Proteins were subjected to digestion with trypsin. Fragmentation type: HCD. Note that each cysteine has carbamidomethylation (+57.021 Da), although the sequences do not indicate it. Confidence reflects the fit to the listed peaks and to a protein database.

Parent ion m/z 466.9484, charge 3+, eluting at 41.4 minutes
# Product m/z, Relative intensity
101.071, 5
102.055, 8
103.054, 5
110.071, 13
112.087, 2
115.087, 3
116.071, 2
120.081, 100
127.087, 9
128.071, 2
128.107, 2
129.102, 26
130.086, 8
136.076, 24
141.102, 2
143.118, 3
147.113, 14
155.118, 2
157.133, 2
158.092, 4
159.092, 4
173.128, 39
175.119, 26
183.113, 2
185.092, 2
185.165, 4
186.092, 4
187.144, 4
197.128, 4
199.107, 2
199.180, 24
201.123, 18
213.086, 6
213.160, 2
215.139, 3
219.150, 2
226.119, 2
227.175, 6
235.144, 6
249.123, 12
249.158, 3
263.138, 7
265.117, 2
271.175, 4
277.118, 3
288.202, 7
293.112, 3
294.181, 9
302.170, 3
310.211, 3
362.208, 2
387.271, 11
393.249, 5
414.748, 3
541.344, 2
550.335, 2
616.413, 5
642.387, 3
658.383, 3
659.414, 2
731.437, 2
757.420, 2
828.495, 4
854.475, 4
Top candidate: unidentified